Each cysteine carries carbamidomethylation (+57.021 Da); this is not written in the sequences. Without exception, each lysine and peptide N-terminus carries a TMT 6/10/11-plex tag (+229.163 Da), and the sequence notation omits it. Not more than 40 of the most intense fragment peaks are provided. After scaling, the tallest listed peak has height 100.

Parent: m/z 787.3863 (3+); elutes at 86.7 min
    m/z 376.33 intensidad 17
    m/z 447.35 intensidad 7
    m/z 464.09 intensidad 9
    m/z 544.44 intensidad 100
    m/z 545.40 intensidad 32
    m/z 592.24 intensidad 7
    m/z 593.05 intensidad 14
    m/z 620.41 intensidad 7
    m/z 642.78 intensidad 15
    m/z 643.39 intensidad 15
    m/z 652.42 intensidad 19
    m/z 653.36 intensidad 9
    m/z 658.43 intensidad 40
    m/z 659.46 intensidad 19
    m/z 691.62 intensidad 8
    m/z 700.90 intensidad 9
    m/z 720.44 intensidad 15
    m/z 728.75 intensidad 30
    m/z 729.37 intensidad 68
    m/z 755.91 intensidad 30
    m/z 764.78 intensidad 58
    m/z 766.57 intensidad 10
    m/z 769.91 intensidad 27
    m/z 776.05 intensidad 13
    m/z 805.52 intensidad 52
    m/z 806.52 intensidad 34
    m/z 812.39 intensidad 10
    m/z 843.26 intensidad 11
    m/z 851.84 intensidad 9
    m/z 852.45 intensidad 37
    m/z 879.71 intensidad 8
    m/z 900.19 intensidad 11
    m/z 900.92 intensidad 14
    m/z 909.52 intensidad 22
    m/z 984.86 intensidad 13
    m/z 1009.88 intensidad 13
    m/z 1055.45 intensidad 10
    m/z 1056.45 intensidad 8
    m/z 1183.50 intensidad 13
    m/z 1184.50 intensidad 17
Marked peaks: [(376.33, "y1"), (447.35, "y2"), (544.44, "y3"), (658.43, "y4"), (805.52, "y5"), (652.42, "b3"), (812.39, "b4"), (1055.45, "b6"), (1183.50, "b7"), (592.24, "b7++"), (642.78, "b8++"), (728.75, "b10++"), (851.84, "b12++"), (545.40, "y3 isotope"), (659.46, "y4 isotope"), (806.52, "y5 isotope")]
Peptide call: CYVCDQQTN[+0.9840]GVFNPAK - 90%
Modifications: deamidation on N9; Chemical formula: C96[13C]8H160N24[15N]2O32S2; Share of listed intensity explained: 48%; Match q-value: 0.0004; Residues whose order the peaks leave open: C1-V3, D5-Q6, N9-G10

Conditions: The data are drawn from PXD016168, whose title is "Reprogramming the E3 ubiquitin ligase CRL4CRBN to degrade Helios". The biological material was derived from Homo sapiens. Experimental condition: run type: fraction series; strain: Jurkat; material: cells; health: T-cell acute lymphoblastic leukemia cell line; time: 4 hours; tmt channels: vehicle (DMSO) x3, ALV1 1 µM, ALV2 1 µM; fraction: 3. Digestion protease: trypsin. Spectra were recorded on Orbitrap Fusion Lumos using CID fragmentation. Expect fragment mass errors of up to 0.5 m/z.